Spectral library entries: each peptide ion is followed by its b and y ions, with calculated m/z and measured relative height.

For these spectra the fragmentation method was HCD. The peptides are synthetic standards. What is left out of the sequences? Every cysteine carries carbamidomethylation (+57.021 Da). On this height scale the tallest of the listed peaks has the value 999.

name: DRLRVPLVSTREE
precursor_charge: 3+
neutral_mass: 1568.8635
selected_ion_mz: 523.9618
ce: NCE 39
Ion m/z  norm. int.  Ion
621.284  999  y5
720.352  799  y6
271.164  719  b4++
649.875  240  y11++
930.489  240  y8
148.060  200  y1
425.767  160  b7++
475.301  160  b8++
518.817  160  b9++
534.252  160  y4
569.341  120  b10++
272.135  80  b2
320.698  80  b5++
433.204  80  y3
369.224  40  b6++
465.748  40  y8++
593.333  40  y10++
$$$$

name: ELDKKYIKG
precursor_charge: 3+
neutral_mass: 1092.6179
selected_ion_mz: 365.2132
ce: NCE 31
Ion m/z  norm. int.  Ion
204.134  999  y2
368.739  639  y6++
426.253  519  y7++
480.282  400  y4
317.218  350  y3
608.377  280  y5
482.795  170  y8++
240.644  100  y4++
304.692  70  y5++
$$$$

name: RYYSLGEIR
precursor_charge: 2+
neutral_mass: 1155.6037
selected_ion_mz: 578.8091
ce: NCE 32
Ion m/z  norm. int.  Ion
288.203  999  y2
869.415  569  b7
175.119  330  y1
1000.510  130  y8
837.446  90  y7
740.373  70  b6
982.499  60  b8
674.383  50  y6
683.351  50  b5
474.267  20  y4
483.235  20  b3
587.351  20  y5
320.172  10  b2
$$$$

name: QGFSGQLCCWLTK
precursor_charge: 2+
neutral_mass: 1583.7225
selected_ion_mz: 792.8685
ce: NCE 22
Ion m/z  norm. int.  Ion
867.385  999  y6
980.469  599  y7
1165.549  500  y9
1252.581  420  y10
248.160  400  y2
707.354  360  y5
700.328  330  y11++
147.113  290  y1
333.156  270  b3
361.245  190  y3
477.209  180  b5
547.324  180  y4
626.794  160  y10++
1108.528  150  y8
718.352  80  b7
186.087  70  b2
583.278  60  y9++
728.839  60  y12++
1399.650  60  y11
420.188  50  b4
1456.671  50  y12
$$$$

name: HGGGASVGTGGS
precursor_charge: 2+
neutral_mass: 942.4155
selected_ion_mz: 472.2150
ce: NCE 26
Ion m/z  norm. int.  Ion
724.337  999  b9
566.268  885  b7
623.290  685  b8
781.359  657  b10
163.071  485  y2
378.162  442  y5
467.200  342  b6
220.093  314  y3
419.694  314  b11++
362.672  300  b9++
106.050  285  y1
312.148  257  b8++
321.140  257  y4
391.183  243  b10++
380.168  228  b5
838.380  171  b11
195.088  114  b2
477.230  114  y6
$$$$

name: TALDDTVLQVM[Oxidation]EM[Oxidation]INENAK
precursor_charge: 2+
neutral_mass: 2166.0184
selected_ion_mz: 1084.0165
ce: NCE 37
Ion m/z  norm. int.  Ion
173.092  999  b2
575.278  849  y5
688.362  480  y6
332.193  440  y3
401.203  390  b4
617.278  350  b6
461.235  310  y4
147.113  250  y1
286.176  240  b3
516.230  240  b5
716.346  240  b7
218.150  220  y2
835.398  210  y7
1111.476  150  y9
964.440  140  y8
1451.687  110  y12
$$$$

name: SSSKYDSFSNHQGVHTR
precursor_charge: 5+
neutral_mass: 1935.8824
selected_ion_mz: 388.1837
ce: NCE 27
Ion m/z  norm. int.  Ion
518.258  999  y9++
569.315  649  y5
635.308  569  y11++
417.720  559  y7++
697.374  539  y6
692.821  529  y12++
207.116  480  y3++
413.226  470  y3
175.071  390  b2
276.167  350  y2
175.119  310  y1
474.742  270  y8++
345.841  250  y9+++
591.792  250  y10++
278.816  240  y7+++
394.864  220  y10+++
668.289  200  b6
462.217  180  y12+++
516.571  170  y13+++
559.269  130  y14+++
774.353  100  y13++
423.874  90  y11+++
285.161  80  y5++
588.280  80  y15+++
834.433  80  y7
349.191  70  y6++
512.294  70  y4
553.262  60  b5
1035.508  60  y9
$$$$

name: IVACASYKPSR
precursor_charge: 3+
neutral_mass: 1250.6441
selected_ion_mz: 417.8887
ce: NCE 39
Ion m/z  norm. int.  Ion
359.204  999  y3
808.431  929  y7
737.394  919  y6
487.299  420  y4
650.362  410  y5
175.119  330  y1
968.462  220  y8
484.735  190  y8++
213.160  120  b2
404.719  120  y7++
369.201  100  y6++
1039.499  90  y9
520.253  80  y9++
262.151  60  y2
325.685  40  y5++
$$$$